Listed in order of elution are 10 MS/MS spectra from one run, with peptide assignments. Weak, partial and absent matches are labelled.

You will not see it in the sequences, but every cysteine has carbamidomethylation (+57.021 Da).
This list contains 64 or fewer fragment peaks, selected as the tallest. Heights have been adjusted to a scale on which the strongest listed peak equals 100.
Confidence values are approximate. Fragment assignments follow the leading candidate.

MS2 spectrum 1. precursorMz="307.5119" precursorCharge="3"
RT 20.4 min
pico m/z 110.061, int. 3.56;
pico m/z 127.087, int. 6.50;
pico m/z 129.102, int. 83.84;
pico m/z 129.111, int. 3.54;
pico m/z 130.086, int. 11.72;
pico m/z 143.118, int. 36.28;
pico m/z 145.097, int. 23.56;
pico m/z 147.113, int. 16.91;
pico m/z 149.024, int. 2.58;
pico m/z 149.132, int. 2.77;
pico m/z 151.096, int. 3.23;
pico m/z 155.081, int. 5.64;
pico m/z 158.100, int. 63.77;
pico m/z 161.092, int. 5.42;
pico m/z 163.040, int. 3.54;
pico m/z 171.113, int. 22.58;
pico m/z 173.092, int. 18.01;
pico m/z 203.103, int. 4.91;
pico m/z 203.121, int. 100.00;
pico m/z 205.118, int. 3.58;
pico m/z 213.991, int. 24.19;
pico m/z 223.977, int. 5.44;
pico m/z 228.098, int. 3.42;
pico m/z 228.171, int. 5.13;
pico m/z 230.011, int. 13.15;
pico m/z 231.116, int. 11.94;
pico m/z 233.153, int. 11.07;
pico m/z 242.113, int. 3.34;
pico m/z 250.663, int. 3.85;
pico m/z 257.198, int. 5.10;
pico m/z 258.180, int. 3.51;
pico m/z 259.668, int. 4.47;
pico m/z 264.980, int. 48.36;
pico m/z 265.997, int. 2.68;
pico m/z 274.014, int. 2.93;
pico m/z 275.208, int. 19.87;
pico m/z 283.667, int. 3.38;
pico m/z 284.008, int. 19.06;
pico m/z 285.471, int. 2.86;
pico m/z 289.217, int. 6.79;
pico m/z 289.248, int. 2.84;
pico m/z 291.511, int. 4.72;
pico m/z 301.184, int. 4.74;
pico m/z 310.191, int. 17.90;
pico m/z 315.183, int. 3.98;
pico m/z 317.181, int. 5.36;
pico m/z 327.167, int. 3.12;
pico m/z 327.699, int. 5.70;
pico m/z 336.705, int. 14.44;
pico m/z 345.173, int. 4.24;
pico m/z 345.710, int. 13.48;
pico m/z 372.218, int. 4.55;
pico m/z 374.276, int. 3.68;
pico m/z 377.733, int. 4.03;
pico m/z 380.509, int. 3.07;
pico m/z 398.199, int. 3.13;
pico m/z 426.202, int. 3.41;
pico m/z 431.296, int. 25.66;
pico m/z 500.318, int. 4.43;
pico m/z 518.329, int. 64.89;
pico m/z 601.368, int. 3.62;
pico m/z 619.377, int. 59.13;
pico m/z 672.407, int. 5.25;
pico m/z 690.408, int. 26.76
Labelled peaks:
y1 +K 147.113
y2 +K 275.208
y3 +V 374.276
y4 +G 431.296
y5 +S 518.329
y5++ 259.668
y6 +T 619.377
y6++ 310.191
y7 +A 690.408
y7++ 345.710
b2 +MV 231.116
y1-H2O 129.102
y1-NH3 130.086
y2-H2O 257.198
y2-NH3 258.180
y5-H2O 500.318
y5-H2O++ 250.663
y6-H2O 601.368
y6-H2O++ 301.184
y7-H2O 672.407
y7-H2O++ 336.705
a2 203.121
internal-VA-CO 143.118
internal-AT-CO 145.097
internal-AT-H2O 155.081
internal-VA 171.113
internal-AT 173.092
internal-VK 228.171
Peptide call: MVATSGVKK
Confidence in the match: 99%
Cleavages seen: 7 of 8 | Observed mass: 919.514 Da

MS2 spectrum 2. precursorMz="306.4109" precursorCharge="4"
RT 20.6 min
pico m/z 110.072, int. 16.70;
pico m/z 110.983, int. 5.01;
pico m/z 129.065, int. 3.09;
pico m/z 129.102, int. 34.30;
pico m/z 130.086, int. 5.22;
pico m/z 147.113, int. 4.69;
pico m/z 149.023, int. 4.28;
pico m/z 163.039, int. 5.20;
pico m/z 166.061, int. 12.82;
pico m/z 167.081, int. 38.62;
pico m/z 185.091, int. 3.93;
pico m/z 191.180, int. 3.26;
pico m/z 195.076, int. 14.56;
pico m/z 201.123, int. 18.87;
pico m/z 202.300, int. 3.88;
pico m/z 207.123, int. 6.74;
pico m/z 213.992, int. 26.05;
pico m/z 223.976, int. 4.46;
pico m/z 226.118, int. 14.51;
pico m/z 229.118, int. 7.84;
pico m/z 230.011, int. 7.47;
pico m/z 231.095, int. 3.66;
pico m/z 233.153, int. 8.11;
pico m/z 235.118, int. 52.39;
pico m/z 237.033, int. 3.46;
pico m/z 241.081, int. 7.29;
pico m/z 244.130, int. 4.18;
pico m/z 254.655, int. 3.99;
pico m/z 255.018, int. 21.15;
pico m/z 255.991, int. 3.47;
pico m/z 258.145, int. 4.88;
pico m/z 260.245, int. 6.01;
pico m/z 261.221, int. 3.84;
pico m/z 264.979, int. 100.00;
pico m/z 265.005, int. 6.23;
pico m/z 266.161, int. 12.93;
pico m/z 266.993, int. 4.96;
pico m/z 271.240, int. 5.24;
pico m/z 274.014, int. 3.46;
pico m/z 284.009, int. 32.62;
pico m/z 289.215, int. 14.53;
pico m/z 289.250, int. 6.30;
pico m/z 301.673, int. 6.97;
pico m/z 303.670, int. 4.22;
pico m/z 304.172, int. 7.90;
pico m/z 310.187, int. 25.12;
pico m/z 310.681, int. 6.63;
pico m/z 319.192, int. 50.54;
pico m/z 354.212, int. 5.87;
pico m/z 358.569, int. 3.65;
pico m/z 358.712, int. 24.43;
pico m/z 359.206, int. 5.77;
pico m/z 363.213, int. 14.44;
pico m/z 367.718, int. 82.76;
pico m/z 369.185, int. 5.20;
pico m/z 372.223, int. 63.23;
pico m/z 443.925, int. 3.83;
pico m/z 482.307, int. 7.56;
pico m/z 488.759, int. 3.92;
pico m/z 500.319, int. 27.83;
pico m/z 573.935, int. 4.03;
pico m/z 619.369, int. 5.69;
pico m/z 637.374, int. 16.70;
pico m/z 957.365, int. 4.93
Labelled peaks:
y1 +K 147.113
y3 +PQ 372.223
y4 +K 500.319
y5 +H 637.374
y5++ 319.192
y6++ +P 367.718
b2 +VE 229.118
y1-H2O 129.102
y1-NH3 130.086
y2-NH3 258.145
y3-H2O 354.212
y4-H2O 482.307
y5-NH3++ 310.681
y6-NH3++ 359.206
y8-H2O++ 488.759
a2 201.123
internal-PHK 363.213
imm. H 110.072
Peptide call: VEEMPHKPQK
Confidence in the match: 99%
Cleavages seen: 6 of 9 | Observed mass: 1221.614 Da

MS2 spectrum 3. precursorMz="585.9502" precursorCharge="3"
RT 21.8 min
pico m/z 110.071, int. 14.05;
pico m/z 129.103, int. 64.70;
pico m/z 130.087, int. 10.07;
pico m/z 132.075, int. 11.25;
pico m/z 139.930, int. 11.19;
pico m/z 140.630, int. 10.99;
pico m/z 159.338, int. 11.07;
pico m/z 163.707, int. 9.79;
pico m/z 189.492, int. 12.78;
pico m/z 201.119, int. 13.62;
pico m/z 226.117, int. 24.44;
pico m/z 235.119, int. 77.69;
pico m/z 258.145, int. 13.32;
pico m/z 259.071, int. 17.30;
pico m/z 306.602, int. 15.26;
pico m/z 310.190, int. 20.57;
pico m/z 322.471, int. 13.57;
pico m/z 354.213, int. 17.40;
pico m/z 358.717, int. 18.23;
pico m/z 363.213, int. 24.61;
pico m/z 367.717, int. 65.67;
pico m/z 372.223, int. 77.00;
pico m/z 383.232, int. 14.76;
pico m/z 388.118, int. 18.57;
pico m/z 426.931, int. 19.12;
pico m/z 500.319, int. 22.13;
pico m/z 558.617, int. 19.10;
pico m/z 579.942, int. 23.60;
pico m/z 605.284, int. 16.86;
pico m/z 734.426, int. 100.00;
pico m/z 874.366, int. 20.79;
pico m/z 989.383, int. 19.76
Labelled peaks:
y3 +PQK 372.223
y4 +K 500.319
y6 +PH 734.426
y6++ 367.717
y1-H2O 129.103
y1-NH3 130.087
y2-NH3 258.145
y3-H2O 354.213
b2-H2O 259.071
b3-H2O 388.118
b7-NH3 874.366
prec-H2O+++ 579.942
internal-PQ 226.117
internal-PH 235.119
internal-PHK 363.213
imm. H 110.071
Peptide call: EM(ox)EKVEEMPHKPQK
Confidence in the match: 55%
Observed mass: 1754.829 Da

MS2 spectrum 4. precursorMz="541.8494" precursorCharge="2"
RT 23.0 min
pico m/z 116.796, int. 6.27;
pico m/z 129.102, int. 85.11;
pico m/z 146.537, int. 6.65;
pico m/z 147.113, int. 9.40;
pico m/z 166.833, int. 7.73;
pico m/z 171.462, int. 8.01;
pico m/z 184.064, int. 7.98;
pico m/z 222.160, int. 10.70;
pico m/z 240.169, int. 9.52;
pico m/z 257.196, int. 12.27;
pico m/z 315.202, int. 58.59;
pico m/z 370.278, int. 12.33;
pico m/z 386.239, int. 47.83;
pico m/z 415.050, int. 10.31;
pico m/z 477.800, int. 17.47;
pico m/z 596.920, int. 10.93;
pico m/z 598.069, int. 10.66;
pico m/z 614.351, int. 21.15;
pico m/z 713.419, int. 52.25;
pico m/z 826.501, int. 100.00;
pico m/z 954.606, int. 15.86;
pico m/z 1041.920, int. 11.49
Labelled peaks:
y1 +K 147.113
y3 +PA 315.202
y4 +A 386.239
y6 +VE 614.351
y7 +V 713.419
y8 +I 826.501
y9 +K 954.606
y9++ 477.800
b2 +KK 257.196
b3 +I 370.278
y1-H2O 129.102
b2-NH3 240.169
Peptide call: KKIVVEAPAK
Confidence in the match: 99%
Cleavages seen: 7 of 9 | Observed mass: 1081.684 Da

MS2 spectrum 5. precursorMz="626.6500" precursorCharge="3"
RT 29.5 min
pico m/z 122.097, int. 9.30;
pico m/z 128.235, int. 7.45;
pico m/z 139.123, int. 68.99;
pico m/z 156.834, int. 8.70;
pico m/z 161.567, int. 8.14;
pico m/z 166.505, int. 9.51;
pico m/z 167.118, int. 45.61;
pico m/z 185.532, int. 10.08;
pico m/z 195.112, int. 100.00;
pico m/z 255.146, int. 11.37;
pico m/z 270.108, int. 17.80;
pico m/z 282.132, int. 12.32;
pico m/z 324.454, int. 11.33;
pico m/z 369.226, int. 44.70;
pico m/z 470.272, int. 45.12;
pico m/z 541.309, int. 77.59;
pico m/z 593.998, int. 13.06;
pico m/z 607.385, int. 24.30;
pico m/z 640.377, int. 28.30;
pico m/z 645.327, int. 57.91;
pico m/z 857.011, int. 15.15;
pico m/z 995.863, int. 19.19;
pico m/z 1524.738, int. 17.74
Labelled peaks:
y3 +PPR 369.226
y4 +T 470.272
y5 +A 541.309
y6 +V 640.377
y2-NH3 255.146
internal-PGD 270.108
Peptide call: (carb)-IGQQVDREPGDVATPPR
Confidence in the match: 90%
Cleavages seen: 4 of 16 | Observed mass: 1876.928 Da

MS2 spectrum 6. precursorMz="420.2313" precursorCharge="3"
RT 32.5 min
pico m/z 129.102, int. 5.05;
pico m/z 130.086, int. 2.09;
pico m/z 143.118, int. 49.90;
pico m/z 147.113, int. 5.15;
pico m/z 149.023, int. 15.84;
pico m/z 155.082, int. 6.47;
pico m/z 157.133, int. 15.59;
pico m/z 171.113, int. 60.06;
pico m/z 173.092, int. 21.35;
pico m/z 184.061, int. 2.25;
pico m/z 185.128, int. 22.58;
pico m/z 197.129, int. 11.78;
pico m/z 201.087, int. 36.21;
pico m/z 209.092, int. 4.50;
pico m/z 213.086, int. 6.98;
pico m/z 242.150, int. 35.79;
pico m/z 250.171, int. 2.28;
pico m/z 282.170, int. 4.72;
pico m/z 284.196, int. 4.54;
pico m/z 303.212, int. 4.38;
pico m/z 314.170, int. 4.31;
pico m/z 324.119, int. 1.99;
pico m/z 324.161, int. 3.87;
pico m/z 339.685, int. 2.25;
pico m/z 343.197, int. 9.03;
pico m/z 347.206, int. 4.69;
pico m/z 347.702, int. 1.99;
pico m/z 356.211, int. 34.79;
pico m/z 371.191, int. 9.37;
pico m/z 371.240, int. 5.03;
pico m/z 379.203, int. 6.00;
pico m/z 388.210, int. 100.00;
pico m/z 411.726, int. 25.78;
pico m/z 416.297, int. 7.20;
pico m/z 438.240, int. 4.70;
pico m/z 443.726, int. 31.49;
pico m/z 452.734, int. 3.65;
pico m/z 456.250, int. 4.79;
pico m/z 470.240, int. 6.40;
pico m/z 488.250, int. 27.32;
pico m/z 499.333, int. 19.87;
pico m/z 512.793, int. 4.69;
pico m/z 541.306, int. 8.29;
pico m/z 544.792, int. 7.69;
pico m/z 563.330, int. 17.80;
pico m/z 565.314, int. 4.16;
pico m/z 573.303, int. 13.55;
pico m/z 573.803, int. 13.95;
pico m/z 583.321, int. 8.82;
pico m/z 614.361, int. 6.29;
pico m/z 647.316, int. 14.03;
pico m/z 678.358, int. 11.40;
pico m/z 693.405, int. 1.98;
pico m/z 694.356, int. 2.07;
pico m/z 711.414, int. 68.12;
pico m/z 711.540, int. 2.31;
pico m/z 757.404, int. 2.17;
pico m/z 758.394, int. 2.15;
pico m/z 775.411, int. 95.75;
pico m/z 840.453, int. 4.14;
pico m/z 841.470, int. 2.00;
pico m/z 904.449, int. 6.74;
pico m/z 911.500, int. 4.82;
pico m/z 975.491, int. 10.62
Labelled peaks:
y1 +K 147.113
y2 +R 303.212
y3 +L 416.297
y4 +M(ox) 563.330
y4++ 282.170
y5 +D 678.358
y5++ 339.685
y6 +P 775.411
y6++ 388.210
y7 +E 904.449
y7++ 452.734
y8 +A 975.491
y8++ 488.250
y9++ +L 544.792
y10++ +G 573.303
b2 +LG 171.113
b3 +L 284.196
y1-H2O 129.102
y1-NH3 130.086
y4-CH4SO 499.333
y4-CH4SO++ 250.171
y5-CH4SO 614.361
y6-CH4SO 711.414
y6-H2O 757.404
y6-CH4SO++ 356.211
y6-H2O++ 379.203
y7-CH4SO 840.453
y7-H2O++ 443.726
y8-CH4SO++ 456.250
y9-CH4SO++ 512.793
y10-CH4SO++ 541.306
a2 143.118
internal-LA-CO 157.133
internal-AE-CO 173.092
internal-LA 185.128
internal-AE 201.087
internal-PD 213.086
internal-GLA 242.150
internal-LAE 314.170
internal-GLAE 371.191
y10++ iso1 573.803
Peptide call: LGLAEPDM(ox)LRK
Confidence in the match: 99%
Cleavages seen: 10 of 10 | Observed mass: 1257.672 Da

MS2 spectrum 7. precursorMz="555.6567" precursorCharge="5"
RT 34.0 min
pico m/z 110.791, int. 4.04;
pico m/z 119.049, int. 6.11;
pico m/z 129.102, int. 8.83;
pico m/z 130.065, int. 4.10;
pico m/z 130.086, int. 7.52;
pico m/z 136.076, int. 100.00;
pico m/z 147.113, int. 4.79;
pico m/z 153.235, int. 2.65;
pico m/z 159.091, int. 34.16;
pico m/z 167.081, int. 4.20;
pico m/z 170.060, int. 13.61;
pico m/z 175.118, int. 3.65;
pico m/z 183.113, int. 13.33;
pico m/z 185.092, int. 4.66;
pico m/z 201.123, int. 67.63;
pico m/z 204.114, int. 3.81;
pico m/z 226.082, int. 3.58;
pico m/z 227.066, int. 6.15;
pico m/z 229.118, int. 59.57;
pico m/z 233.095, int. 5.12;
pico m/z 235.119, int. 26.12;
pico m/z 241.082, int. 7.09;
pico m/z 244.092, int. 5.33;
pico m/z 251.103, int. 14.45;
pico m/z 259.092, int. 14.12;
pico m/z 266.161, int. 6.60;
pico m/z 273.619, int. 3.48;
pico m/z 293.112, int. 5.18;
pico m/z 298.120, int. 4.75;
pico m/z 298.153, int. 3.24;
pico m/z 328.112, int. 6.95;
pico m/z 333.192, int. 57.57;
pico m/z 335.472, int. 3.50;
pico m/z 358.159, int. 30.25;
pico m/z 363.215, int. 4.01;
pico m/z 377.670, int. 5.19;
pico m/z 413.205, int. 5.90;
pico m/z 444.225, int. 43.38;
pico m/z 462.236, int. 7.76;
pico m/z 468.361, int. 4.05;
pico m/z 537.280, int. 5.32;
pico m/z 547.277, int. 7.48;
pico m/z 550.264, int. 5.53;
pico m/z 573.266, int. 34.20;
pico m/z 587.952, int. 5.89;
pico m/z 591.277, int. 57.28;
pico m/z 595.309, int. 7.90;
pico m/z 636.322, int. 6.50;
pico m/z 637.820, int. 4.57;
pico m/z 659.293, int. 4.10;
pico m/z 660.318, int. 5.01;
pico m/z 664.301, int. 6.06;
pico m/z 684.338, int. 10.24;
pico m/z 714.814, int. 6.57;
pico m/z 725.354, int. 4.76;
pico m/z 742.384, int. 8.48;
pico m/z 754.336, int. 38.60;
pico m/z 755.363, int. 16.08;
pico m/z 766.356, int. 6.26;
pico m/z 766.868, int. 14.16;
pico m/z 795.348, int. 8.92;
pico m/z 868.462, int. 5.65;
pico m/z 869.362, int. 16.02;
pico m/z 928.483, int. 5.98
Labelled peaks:
y1 +K 147.113
y2 +W 333.192
y3 +E 462.236
y4 +E 591.277
y5 +Y 754.336
y5++ 377.670
y6 +D 869.362
b2 +VE 229.118
b3 +E 358.159
b11++ 660.318
y1-H2O 129.102
y1-NH3 130.086
y3-H2O 444.225
y4-H2O 573.266
a2 201.123
internal-PH 235.119
internal-EE-H2O 241.082
internal-QD 244.092
internal-EE 259.092
internal-HK 266.161
internal-YE 293.112
internal-PHK 363.215
imm. Y 136.076
imm. W 159.091
Peptide call: VEEMPHKPQKDEDLTQDYEEWK
Confidence in the match: 90%
Cleavages seen: 9 of 21 | Observed mass: 2773.247 Da

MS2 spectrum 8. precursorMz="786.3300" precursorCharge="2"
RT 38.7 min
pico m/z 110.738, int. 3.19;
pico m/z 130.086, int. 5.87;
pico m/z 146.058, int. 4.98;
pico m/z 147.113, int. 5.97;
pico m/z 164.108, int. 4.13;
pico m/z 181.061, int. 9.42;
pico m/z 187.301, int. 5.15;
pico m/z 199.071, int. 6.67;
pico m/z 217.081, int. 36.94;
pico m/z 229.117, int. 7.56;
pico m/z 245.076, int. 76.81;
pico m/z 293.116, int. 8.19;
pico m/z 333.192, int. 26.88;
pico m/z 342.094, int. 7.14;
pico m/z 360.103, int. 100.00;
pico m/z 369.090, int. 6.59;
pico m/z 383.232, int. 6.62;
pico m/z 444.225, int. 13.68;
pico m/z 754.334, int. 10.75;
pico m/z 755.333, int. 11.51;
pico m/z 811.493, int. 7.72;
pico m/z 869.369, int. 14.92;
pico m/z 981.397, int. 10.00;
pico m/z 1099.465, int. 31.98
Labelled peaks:
y1 +K 147.113
y2 +W 333.192
y5 +YEE 754.334
y6 +D 869.369
b2 +DE 245.076
b3 +D 360.103
y1-NH3 130.086
y3-H2O 444.225
b3-H2O 342.094
a2 217.081
internal-DL 229.117
y5 iso1 755.333
Peptide call: DEDLTQDYEEWK at M+1
Confidence in the match: 90%
Cleavages seen: 6 of 11 | Observed mass: 1570.645 Da (M+1 peak)

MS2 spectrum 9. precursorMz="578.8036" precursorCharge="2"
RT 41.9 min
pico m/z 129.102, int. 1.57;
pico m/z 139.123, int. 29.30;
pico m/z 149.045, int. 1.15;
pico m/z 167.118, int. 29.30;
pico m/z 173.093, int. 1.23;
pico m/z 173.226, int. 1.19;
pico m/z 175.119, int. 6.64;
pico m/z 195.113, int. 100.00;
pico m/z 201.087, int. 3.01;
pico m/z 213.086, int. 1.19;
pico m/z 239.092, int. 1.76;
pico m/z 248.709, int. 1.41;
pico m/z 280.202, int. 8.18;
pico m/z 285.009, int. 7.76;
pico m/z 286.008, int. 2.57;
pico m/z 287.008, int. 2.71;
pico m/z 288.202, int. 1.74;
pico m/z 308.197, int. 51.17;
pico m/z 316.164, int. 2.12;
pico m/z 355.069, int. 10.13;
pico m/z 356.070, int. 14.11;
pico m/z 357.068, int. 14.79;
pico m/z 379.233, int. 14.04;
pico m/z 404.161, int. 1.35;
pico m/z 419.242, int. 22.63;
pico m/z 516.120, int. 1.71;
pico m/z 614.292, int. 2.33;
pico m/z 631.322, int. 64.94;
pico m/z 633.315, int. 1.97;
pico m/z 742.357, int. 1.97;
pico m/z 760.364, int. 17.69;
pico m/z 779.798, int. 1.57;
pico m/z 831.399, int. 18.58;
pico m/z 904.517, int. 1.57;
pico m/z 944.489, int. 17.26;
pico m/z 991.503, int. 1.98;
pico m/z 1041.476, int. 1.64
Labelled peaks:
y1 +R 175.119
y2 +L 288.202
y3 +M 419.242
y5 +PD 631.322
y5++ 316.164
y6 +E 760.364
y7 +A 831.399
y8 +L 944.489
y5-NH3 614.292
y6-H2O 742.357
b2-H2O 195.113
b3-H2O 308.197
b4-H2O 379.233
internal-AE-CO 173.093
internal-AE 201.087
internal-PD 213.086
Peptide call: (ac)-LGLAEPDMLR
Confidence in the match: 99%
Cleavages seen: 7 of 9 | Observed mass: 1155.593 Da

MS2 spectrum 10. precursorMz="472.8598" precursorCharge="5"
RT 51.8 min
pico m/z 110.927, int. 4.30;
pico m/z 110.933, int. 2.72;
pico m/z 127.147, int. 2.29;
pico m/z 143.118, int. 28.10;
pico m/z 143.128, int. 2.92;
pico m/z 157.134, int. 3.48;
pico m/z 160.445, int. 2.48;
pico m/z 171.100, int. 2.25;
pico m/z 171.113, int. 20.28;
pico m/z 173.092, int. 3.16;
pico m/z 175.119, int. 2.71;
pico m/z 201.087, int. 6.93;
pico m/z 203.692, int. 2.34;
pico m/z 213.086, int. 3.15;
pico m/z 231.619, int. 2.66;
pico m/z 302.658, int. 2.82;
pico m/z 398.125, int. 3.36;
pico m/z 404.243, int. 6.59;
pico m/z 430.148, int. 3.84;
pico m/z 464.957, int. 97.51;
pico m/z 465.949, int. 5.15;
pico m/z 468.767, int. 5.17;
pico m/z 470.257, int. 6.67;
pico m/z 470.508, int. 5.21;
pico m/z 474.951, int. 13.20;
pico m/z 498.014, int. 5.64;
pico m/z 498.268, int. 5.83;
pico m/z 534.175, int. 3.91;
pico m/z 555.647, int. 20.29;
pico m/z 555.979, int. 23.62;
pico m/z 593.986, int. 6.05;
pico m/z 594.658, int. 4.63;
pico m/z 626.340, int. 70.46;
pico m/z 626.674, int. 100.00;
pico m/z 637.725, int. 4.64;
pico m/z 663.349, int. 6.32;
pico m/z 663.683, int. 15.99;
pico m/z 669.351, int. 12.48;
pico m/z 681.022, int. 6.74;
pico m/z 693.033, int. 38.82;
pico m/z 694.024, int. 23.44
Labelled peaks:
y1 +R 175.119
y6++ 404.243
y7++ +E 468.767
y13+++ 555.647
y14+++ +D 593.986
y15+++ +P 626.340
y16+++ +E 669.351
y17+++ +A 693.033
b2 +LG 171.113
a2 143.118
y13+++ iso1 555.979
y15+++ iso1 626.674
Peptide call: LGLAEPDMLRKAEEYLRLSR
Confidence in the match: 90%
Cleavages seen: 9 of 19 | Observed mass: 2359.263 Da

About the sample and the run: The sample was prepared from Homo sapiens. Cleavage enzyme: trypsin. Fragmented by HCD.